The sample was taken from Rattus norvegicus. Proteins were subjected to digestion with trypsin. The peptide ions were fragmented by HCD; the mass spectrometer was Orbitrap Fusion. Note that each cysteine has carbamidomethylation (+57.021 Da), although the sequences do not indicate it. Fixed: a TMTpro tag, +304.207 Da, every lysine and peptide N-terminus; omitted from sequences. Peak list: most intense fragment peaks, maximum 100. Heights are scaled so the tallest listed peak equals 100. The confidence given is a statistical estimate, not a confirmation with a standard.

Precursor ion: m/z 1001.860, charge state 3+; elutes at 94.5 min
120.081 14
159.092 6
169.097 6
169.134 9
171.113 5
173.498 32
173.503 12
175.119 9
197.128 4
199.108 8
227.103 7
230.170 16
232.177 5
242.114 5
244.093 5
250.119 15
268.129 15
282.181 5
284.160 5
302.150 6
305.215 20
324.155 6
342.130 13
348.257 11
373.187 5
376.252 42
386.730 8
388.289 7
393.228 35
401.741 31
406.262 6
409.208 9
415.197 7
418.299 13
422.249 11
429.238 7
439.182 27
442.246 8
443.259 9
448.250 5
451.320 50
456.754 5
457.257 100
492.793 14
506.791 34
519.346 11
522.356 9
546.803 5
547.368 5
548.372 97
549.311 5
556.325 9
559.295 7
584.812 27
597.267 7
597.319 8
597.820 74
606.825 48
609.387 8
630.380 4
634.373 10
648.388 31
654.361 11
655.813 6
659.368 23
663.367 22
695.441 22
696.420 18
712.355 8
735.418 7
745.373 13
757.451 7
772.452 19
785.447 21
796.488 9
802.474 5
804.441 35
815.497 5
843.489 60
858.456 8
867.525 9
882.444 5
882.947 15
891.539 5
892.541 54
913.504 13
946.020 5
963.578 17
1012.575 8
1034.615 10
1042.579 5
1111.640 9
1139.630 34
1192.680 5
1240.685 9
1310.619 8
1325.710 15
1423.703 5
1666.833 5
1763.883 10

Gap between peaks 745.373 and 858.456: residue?
A gap of 113.083 fits leucine or isoleucine (L/I), residue mass 113.084.

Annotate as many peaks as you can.
175.12 y1; 559.30 y4; 745.37 y5; 373.19 y5(2+); 858.46 y6; 1042.58 y8; 1139.63 y9; 1325.71 y10; 1666.83 y13; 1763.88 y14; 882.44 y14(2+); 418.30 b1; 519.35 b2; 648.39 b3; 785.45 b4; 393.23 b4(2+); 913.50 b5; 457.26 b5(2+); 1012.58 b6; 506.79 b6(2+); 1111.64 b7; 556.33 b7(2+); 1240.69 b8; 1423.70 y11-17; 712.36 y11-17(2+); 630.38 b3-18; 448.25 b5-18(2+); 757.45 a4; 282.18 internal PAL; 324.16 internal EPP; 342.13 internal PED; 439.18 internal PPED; 159.09 imm W; 305.22 cleaved tag

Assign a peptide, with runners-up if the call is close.
  LTEHQVVEPPEDWPALIWQQQR (confidence 99%)

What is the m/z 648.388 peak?
For m/z 648.388, the assignment is b3: the first 3 residues (LTE), charge 1+.

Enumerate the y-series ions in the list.
y1, y4, y5, y6, y8, y9, y10, y13 and y14.

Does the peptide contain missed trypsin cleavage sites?
Zero missed sites.